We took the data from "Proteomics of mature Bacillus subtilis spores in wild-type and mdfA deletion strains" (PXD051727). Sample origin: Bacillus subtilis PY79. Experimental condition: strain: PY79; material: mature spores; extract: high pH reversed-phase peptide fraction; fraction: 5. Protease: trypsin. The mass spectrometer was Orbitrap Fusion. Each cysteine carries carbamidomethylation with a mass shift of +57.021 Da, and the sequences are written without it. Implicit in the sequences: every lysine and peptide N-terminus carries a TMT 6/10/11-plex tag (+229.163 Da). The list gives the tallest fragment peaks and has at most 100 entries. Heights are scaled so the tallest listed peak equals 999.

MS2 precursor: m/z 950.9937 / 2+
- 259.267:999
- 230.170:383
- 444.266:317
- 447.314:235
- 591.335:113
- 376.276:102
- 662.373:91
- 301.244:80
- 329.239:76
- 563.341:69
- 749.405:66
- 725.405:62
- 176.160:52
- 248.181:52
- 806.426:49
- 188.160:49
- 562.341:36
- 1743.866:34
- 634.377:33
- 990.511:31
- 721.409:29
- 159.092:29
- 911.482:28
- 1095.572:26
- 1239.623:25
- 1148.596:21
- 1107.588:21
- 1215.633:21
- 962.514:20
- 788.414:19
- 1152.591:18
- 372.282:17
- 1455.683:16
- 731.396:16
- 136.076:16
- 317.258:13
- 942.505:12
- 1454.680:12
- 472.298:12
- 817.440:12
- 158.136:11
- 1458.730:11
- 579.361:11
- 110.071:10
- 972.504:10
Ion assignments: y1 +K = 376.276, y2 +A = 447.314, y3 +D = 562.341, y4 +Y = 725.405, y5 +W = 911.482, y7 +PS = 1095.572, y8 +G = 1152.591, y9 +S = 1239.623, b1 +V = 329.239, b2 +D = 444.266, b3 +F = 591.335, b4 +A = 662.373, b5 +S = 749.405, b6 +G = 806.426, b8 +PS = 990.511, b11 +WYD = 1454.680, b5-H2O = 731.396, b6-H2O = 788.414, b8-H2O = 972.504, a1 = 301.244, a3 = 563.341, a4 = 634.377, a5 = 721.409, a8 = 962.514, Y immonium = 136.076, W immonium = 159.092, whole tag = 230.170, b11 13C = 1455.683
Best candidate: VDFASGPSWYDAK (prob. 0.99)
Mods: only the fixed ones | Elemental formula: C83[13C]8H131N17[15N]2O25 | Calculated monoisotopic mass: 1899.9773 Da | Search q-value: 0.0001